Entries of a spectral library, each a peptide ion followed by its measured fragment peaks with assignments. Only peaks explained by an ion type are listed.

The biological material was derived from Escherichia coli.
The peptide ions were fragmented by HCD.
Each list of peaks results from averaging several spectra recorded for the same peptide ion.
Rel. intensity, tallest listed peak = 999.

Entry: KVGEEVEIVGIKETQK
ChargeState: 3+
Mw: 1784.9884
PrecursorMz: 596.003
mz: [129.102, 130.086, 147.113, 316.113, 451.769, 505.261, 564.324, 590.330, 633.356, 642.346, 771.389, 779.919, 803.464, 884.476, 902.533]
int: [999, 186, 295, 113, 75, 80, 77, 79, 133, 83, 256, 153, 322, 164, 154]
annotation: ["y1-H2O", "y1-NH3", "y1", "int. GEE", "y8++", "y4", "y10-NH3++", "precursor-NH3+++", "y5", "b6", "b7", "y14++", "y7", "b8", "y8"]
Match confidence: confident, 99%

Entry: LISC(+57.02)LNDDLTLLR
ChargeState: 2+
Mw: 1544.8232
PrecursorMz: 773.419
mz: [133.043, 175.119, 199.180, 201.123, 227.175, 248.070, 288.202, 314.207, 401.287, 502.334, 615.418, 730.444, 845.473, 959.516, 1072.598, 1232.632, 1319.662]
int: [80, 255, 999, 72, 366, 392, 119, 78, 93, 144, 230, 182, 244, 650, 370, 171, 784]
annotation: ["immonium C(cam)", "y1", "a2", "int. IS", "b2", "int. SC(+57.02)", "y2", "b3", "y3", "y4", "y5", "y6", "y7", "y8", "y9", "y10", "y11"]
Match confidence: confident, 99%